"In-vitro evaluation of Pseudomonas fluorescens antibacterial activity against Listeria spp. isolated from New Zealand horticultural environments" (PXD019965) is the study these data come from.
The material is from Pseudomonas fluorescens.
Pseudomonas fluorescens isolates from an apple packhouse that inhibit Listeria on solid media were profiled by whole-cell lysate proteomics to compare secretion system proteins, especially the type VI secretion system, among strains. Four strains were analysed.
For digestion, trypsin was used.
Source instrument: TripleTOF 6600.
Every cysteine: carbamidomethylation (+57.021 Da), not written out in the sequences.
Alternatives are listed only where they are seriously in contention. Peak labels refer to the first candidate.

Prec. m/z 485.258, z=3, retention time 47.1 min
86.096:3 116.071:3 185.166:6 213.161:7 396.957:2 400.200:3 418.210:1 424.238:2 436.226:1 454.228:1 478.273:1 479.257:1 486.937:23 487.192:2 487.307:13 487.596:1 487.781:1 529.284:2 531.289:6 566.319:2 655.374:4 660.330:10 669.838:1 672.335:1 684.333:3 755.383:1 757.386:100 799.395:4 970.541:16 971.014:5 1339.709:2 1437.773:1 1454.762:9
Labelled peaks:
86.10	Imm-L/I
116.07	y1
400.20	y7++
479.26	precursor-H2O+++
566.32	b6-H2O
655.37	b7
684.33	y6-H2O
799.40	y7
Top hit: IQAGLTAPDKNQTP (60%) / anything else (40%)
Precursor neutral mass: 1452.752 Da